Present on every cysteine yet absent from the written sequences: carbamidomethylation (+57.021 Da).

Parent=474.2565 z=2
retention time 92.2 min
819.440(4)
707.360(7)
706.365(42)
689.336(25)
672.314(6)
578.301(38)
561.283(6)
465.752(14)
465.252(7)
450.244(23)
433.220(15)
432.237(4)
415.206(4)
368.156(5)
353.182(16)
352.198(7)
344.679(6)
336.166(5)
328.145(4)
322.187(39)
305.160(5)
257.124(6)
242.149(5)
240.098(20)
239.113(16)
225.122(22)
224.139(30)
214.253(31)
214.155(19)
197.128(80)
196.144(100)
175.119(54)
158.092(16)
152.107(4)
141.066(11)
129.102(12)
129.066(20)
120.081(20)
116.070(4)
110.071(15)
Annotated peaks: {"y1": 175.119, "y2": 322.187, "y3": 450.244, "y4": 578.301, "y5": 706.365, "y6": 819.440, "b2": 242.149, "y1-NH3": 158.092, "y2-NH3": 305.160, "y3-H2O": 432.237, "y3-NH3": 433.220, "y4-NH3": 561.283, "y5-NH3": 689.336, "b2-H2O": 224.139, "b2-NH3": 225.122, "b3-H2O": 352.198, "b3-NH3": 353.182, "a2": 214.155, "prec-H2O²⁺": 465.252, "QQ internal": 257.124, "immonium F": 120.081}
First choice: QLQQQFR
Reliability: 99%
Other contenders: none
Modified residues: none
Formula: C41H66N14O12
Calculated monoisotopic mass: 946.4985 Da
Error: -0.0 ppm
Matched intensity: 53%
Cleavages seen: 6 of 6
Protein match: DNA repair protein RAD52 homolog (RAD52, P43351)
Species: Homo sapiens
Order taken from the database: none

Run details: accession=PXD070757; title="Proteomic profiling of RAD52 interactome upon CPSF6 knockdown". Sample origin: Homo sapiens. The sample: strain: HEK293T; material: cells; genotype: control shRNA; treatment: RAD52-FLAG bait; extract: anti-FLAG immunoprecipitation. Protease used: trypsin. Measured on Q Exactive (HCD).